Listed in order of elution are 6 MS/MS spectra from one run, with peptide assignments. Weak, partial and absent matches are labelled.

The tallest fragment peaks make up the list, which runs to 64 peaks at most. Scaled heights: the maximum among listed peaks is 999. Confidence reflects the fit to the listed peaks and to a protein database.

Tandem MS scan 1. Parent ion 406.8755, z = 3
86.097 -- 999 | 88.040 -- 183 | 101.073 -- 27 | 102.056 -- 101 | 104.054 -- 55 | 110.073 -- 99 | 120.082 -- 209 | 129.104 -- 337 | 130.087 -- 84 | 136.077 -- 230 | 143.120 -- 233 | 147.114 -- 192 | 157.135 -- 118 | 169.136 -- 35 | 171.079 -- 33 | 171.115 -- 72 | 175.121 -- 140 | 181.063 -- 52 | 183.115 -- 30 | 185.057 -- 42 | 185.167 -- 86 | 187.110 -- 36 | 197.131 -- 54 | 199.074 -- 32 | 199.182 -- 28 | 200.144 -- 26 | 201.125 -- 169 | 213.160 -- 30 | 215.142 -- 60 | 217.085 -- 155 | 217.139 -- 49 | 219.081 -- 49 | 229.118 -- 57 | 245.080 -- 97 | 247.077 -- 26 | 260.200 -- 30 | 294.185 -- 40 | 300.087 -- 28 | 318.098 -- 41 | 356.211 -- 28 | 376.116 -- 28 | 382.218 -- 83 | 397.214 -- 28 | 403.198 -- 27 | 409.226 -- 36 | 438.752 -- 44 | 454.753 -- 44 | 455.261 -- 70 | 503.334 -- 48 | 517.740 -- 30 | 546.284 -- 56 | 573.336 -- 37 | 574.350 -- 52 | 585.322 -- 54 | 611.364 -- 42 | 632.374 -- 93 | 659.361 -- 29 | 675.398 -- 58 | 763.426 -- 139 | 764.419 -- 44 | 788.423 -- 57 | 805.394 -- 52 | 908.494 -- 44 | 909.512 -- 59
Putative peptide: unidentified

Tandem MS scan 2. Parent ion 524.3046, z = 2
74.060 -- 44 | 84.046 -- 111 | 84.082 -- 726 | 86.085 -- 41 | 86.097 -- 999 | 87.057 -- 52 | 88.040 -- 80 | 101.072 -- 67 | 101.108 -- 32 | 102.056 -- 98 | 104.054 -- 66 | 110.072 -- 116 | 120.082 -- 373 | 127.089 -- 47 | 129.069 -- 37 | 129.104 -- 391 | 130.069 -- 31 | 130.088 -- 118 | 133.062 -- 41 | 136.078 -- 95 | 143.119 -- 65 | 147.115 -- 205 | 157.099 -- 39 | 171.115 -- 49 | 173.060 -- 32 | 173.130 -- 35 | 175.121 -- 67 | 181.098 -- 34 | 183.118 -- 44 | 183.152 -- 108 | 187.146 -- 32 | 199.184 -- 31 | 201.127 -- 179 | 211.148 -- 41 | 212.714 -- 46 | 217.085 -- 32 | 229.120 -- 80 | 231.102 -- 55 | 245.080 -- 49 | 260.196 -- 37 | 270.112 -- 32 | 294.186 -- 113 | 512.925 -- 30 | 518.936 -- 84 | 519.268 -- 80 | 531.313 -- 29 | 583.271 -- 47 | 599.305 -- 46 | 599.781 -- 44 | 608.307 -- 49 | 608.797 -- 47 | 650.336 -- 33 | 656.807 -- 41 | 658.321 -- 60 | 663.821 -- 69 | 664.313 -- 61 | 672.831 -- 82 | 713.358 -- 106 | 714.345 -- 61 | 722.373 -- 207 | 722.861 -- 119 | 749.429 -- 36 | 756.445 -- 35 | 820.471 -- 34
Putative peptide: unassigned

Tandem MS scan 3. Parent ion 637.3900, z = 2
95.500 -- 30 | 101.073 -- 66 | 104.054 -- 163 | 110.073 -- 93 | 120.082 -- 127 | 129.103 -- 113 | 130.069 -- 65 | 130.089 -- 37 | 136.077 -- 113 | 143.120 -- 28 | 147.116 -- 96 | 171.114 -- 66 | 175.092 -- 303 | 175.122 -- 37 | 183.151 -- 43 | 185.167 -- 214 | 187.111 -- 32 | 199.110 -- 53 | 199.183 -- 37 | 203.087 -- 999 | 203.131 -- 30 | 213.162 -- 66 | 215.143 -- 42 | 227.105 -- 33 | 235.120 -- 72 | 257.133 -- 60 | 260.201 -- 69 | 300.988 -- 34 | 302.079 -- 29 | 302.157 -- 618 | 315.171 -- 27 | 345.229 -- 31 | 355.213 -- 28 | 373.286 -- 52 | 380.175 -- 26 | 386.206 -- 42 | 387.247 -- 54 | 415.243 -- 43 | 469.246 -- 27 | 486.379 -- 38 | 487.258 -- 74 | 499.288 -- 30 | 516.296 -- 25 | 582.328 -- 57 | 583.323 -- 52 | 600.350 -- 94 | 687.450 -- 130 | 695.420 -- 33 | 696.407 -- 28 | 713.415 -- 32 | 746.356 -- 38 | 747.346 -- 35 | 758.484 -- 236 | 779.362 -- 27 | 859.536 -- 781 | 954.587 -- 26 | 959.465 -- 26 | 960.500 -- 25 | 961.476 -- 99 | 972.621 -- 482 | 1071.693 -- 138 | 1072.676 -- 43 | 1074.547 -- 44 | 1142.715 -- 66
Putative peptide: no peptide assigned

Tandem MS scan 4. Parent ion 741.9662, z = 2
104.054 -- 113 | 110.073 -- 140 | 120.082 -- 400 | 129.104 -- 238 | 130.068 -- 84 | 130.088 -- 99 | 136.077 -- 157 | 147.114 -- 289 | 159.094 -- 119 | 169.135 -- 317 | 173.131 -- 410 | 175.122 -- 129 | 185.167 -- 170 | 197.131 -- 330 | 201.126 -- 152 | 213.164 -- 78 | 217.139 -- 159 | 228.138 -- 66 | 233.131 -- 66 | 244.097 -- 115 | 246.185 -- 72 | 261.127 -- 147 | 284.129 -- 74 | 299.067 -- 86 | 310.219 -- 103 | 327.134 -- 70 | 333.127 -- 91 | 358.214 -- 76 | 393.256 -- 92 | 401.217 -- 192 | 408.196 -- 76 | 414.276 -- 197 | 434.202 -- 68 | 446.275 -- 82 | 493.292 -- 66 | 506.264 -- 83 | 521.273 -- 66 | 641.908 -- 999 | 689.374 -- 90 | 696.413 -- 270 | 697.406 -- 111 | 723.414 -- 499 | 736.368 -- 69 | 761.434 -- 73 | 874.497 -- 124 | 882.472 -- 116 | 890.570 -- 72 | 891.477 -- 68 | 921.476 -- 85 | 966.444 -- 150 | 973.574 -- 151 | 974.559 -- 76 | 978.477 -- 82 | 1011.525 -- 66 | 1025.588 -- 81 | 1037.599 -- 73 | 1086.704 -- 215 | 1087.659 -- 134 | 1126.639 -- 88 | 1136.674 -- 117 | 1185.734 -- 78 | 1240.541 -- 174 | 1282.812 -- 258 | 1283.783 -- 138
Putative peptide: no reliable match

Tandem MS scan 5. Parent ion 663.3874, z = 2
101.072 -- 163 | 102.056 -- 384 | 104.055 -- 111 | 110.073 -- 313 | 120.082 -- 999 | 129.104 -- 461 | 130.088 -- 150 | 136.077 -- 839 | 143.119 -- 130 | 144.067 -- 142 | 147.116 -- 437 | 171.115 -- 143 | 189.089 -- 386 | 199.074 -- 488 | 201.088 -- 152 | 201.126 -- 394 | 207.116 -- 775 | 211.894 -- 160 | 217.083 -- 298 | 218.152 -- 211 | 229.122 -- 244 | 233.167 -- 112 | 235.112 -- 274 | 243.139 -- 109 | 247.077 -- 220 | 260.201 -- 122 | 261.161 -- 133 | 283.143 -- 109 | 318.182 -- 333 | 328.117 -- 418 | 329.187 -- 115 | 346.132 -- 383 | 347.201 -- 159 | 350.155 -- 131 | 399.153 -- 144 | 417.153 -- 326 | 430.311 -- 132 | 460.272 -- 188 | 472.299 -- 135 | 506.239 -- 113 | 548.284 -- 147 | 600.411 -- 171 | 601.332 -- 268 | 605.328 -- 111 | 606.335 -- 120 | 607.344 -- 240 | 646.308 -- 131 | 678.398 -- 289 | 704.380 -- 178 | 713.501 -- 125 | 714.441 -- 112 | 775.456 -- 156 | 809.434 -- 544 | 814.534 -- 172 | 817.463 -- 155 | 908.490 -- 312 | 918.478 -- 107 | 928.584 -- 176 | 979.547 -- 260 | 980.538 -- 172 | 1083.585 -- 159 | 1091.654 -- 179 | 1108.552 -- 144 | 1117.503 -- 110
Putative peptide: no reliable match

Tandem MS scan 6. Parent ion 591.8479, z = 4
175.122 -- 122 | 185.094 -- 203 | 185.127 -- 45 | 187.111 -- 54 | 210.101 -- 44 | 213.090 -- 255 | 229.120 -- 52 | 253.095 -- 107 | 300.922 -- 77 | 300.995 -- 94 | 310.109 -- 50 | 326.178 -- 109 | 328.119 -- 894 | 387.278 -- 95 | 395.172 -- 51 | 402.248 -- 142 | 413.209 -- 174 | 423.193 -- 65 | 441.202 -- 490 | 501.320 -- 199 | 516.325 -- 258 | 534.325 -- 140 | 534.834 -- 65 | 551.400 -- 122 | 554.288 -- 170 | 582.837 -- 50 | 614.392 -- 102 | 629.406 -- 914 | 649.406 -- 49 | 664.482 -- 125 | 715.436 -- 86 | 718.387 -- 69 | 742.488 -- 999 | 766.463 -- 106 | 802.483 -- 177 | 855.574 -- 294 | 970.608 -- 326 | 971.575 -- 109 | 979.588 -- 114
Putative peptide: unknown

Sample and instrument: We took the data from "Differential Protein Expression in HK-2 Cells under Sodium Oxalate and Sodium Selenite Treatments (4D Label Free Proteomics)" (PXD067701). Source organism: Homo sapiens. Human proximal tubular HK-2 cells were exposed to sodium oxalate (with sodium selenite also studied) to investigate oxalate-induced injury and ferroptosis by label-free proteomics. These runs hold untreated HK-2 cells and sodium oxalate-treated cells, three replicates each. Conditions of this sample: strain: HK-2; material: cells; treatment: sodium oxalate. Proteins were cut into peptides with trypsin. The spectra come from Q Exactive, and fragmentation was by HCD.